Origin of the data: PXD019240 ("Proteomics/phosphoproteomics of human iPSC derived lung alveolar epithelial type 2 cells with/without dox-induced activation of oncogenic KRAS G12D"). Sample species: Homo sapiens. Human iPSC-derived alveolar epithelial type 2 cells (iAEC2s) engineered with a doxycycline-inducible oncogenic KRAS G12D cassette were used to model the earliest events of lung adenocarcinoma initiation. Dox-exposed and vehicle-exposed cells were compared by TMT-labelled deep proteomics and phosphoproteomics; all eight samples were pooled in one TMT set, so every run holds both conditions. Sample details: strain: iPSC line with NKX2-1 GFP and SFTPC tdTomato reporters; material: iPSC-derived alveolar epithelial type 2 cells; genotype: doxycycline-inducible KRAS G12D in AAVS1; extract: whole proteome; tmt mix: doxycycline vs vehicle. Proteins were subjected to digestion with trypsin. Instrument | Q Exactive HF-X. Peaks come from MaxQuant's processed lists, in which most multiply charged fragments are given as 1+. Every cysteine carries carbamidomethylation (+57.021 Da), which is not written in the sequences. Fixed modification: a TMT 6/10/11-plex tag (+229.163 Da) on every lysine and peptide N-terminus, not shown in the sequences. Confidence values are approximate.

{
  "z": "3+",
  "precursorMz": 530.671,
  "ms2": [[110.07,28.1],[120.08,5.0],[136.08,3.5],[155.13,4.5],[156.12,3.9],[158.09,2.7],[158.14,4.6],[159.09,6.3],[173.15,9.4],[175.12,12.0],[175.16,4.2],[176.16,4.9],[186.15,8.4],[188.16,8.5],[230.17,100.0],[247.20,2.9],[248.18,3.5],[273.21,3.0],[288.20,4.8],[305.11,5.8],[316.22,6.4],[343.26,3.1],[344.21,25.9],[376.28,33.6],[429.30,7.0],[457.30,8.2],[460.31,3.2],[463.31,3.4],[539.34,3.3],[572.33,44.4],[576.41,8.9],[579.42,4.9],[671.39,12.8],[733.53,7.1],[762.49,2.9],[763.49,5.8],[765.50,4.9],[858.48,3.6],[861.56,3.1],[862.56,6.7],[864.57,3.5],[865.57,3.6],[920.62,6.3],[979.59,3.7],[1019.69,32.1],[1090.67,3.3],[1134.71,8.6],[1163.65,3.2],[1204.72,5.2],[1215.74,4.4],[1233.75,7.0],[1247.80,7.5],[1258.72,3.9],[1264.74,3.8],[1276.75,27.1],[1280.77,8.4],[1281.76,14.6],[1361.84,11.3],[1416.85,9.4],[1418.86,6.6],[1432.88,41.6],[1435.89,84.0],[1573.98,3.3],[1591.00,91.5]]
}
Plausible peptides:
  NIDVWKK, probability 0.99
Modified residues: only the fixed ones; Molecular formula: C66[13C]12H127N14[15N]3O17; Monoisotopic mass: 1588.9909 Da; Intensity explained: 31%; Cleavages seen: 6 of 6; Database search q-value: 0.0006; Organism: Homo sapiens; Residues whose order the peaks leave open: none
Fragment annotation: {"159.09": "W immonium", "230.17": "cleaved tag", "316.22": "a1", "344.21": "b1", "376.28": "y1", "429.30": "a2", "457.30": "b2", "460.31": "y3^2+", "572.33": "b3", "671.39": "b4", "733.53": "y2"}